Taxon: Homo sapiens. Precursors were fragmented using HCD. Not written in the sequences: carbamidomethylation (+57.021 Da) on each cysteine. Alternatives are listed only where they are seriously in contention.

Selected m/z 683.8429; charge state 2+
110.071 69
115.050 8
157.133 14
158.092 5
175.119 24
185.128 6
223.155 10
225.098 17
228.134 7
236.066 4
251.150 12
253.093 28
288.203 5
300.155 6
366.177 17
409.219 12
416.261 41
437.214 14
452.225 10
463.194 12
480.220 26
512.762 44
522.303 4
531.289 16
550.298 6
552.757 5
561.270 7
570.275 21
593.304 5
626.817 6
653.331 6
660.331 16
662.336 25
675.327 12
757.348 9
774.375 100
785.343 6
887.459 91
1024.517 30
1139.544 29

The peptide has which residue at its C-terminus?
R (arginine).

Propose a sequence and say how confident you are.
- (+43.01)-AIDHLNEDQLR: 99%

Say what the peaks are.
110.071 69 H immonium
115.050 8 b1
157.133 14 n/a
158.092 5 y1-NH3
175.119 24 y1
185.128 6 n/a
223.155 10 int HL-CO
225.098 17 int DH-CO
228.134 7 b2
236.066 4 n/a
251.150 12 int HL
253.093 28 int DH
288.203 5 y2
300.155 6 n/a
366.177 17 int IDH
409.219 12 n/a
416.261 41 y3
437.214 14 n/a
452.225 10 a4
463.194 12 n/a
480.220 26 b4
512.762 44 y8²⁺
522.303 4 n/a
531.289 16 y4
550.298 6 n/a
552.757 5 n/a
561.270 7 y9-H2O²⁺
570.275 21 y9²⁺
593.304 5 b5
626.817 6 y10²⁺
653.331 6 n/a
660.331 16 y5
662.336 25 n/a
675.327 12 p-NH3²⁺
757.348 9 y6-NH3
774.375 100 y6
785.343 6 n/a
887.459 91 y7
1024.517 30 y8
1139.544 29 y9